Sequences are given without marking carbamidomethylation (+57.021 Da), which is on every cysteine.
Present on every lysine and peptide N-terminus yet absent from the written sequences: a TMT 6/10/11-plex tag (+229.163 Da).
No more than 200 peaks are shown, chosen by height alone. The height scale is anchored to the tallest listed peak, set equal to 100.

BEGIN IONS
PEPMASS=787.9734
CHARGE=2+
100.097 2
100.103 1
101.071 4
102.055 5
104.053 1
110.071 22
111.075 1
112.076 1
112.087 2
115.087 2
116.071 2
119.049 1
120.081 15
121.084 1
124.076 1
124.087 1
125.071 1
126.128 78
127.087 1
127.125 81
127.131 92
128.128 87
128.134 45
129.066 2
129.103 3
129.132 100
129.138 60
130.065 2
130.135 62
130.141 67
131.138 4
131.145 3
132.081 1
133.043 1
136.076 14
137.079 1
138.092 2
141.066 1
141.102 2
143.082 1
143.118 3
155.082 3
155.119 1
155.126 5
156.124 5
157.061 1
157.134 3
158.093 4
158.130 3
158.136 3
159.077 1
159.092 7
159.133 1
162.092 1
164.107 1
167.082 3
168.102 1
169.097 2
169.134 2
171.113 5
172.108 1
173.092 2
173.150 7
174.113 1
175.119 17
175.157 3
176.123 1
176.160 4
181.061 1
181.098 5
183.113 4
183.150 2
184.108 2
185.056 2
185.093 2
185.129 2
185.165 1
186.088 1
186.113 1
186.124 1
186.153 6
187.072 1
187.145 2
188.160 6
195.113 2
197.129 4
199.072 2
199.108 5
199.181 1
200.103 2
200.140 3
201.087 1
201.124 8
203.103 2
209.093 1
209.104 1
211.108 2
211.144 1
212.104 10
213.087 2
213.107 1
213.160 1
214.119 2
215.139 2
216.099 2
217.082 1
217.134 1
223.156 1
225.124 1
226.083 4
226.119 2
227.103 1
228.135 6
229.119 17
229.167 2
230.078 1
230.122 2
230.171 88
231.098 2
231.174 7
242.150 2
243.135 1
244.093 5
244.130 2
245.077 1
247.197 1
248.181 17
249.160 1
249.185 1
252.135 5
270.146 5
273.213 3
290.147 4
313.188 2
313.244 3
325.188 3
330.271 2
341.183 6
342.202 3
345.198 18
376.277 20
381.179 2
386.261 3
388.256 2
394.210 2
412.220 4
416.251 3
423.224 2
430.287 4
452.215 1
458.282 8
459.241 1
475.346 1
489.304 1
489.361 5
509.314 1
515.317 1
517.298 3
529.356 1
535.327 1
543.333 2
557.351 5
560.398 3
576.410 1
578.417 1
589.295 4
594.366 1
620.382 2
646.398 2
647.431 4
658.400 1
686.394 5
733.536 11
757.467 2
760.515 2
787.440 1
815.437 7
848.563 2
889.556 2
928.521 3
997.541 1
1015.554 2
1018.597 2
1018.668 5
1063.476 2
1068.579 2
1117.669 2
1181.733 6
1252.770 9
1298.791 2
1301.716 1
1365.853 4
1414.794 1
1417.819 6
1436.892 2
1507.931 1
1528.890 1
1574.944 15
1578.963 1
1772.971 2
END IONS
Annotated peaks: 376.277 (y1 +K) | 489.361 (y2 +L) | 560.398 (y3 +A) | 647.431 (y4 +S) | 760.515 (y5 +L) | 889.556 (y6 +E) | 1018.597 (y7 +E) | 1117.669 (y8 +V) | 345.198 (b1 +D) | 458.282 (b2 +I) | 557.351 (b3 +V) | 686.394 (b4 +E) | 815.437 (b5 +E) | 928.521 (b6 +L) | 1015.554 (b7 +S) | 997.541 (b7-H2O) | 1068.579 (b8-H2O) | 430.287 (a2) | 529.356 (a3) | 658.400 (a4) | 787.440 (a5) | 1574.944 (parent) | 102.055 (immonium E) | 230.171 (whole tag) | 126.128 (reporter ion) | 127.125 (reporter ion) | 127.131 (reporter ion) | 128.128 (reporter ion) | 128.134 (reporter ion) | 129.132 (reporter ion) | 129.138 (reporter ion) | 130.135 (reporter ion) | 130.141 (reporter ion) | 131.138 (reporter ion) | 131.145 (reporter ion) | 231.174 (whole tag+i)
Rank 1: DIVEELSALK
Chance of being right: 0.99
Modifications: only the fixed ones
Molecular formula: C65[13C]8H125N13[15N]2O22
Theoretical neutral mass: 1573.9333 Da
Explained intensity: 64%
From protein: Proliferation marker protein Ki-67 (MKI67, P46013)
Location: 2129-2138
Order taken from the database: none

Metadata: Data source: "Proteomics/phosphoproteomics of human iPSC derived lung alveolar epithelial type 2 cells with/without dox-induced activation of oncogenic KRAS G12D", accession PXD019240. Species: Homo sapiens. The protein sample was treated with trypsin for digestion. For these measurements the instrument was Q Exactive HF-X. Multiply charged fragments may be listed at their singly charged m/z, since the data were charge-deconvoluted.